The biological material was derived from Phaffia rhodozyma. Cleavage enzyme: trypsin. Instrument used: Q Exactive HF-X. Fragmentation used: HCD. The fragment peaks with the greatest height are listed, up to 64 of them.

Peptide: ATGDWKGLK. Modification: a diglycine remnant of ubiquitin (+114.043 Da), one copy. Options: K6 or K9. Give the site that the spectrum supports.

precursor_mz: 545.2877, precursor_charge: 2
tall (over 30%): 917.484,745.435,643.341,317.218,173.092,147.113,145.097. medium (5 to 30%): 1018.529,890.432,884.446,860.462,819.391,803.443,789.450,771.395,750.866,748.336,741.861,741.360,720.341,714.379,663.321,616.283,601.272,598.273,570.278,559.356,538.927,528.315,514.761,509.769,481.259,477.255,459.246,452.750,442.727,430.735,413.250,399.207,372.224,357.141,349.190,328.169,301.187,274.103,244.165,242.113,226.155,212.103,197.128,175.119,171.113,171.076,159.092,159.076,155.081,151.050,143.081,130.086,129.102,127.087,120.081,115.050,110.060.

The peptide is ATGDWK[GG]GLK; the site is K6. y1 at 147.113 and y3 at 317.218 can be matched with the modification on K6, but not with it on K9.

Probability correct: 0.99
Explained peaks:
* 129.102 = y1-H2O
* 130.086 = y1-NH3
* 145.097 = a2
* 147.113 = y1
* 155.081 = b2-H2O
* 159.076 = internal TG
* 159.092 = imm W
* 171.113 = internal GL
* 173.092 = b2
* 212.103 = b3-H2O
* 274.103 = internal TGD
* 317.218 = y3
* 413.250 = internal K[GG]GL
* 430.735 = y6^2+
* 459.246 = y7^2+
* 509.769 = y8^2+
* 559.356 = y4
* 601.272 = internal GDWK[GG]
* 745.435 = y5
* 860.462 = y6
* 917.484 = y7
* 1018.529 = y8